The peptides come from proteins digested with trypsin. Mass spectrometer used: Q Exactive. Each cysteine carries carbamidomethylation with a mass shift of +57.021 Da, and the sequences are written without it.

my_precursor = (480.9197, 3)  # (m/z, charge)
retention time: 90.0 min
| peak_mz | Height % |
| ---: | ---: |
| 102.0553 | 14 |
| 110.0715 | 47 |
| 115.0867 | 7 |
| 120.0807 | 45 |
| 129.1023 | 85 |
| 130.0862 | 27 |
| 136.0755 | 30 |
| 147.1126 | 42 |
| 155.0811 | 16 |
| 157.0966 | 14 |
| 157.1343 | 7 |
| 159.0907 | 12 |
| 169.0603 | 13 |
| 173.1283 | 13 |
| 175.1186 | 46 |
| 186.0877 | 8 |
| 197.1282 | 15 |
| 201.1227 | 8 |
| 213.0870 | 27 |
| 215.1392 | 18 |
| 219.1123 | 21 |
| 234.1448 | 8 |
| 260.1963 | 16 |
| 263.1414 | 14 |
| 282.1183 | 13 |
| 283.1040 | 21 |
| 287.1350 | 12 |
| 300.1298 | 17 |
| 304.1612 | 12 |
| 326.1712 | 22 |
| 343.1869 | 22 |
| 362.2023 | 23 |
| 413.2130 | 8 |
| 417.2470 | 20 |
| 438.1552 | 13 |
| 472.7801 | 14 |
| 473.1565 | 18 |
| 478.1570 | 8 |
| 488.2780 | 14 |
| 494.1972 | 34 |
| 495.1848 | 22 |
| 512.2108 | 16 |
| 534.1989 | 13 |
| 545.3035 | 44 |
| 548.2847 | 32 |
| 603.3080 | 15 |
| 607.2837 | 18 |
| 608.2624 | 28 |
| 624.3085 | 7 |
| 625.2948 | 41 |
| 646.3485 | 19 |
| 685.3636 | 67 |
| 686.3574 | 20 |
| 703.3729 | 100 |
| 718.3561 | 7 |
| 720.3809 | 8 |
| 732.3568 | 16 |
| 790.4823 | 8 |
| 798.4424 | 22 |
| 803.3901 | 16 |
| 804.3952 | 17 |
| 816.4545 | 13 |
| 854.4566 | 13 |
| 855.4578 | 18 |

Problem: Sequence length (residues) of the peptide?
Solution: It has 14 residues.

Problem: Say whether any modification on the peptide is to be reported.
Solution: No reportable modification.

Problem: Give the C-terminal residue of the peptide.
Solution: R (arginine).

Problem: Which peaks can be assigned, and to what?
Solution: Imm-E = 102.0553; b2-NH3 = 169.0603; y1 = 175.1186; b2 = 186.0877; int(PD) = 213.0870; b3-H2O = 282.1183; b3-NH3 = 283.1040; y2-NH3 = 287.1350; b3 = 300.1298; y2 = 304.1612; int(PDL) = 326.1712; y7-H2O^2+ = 343.1869; y3 = 417.2470; y4 = 488.2780; b5-H2O = 494.1972; b5-NH3 = 495.1848; b5 = 512.2108; y5 = 545.3035; b6-H2O = 607.2837; b6-NH3 = 608.2624; b6 = 625.2948; y6 = 646.3485; y7-H2O = 685.3636; y7 = 703.3729; y8-H2O = 798.4424; y8 = 816.4545

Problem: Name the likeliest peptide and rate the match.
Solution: QGNPDLIGTGALER
Estimated confidence: 0.99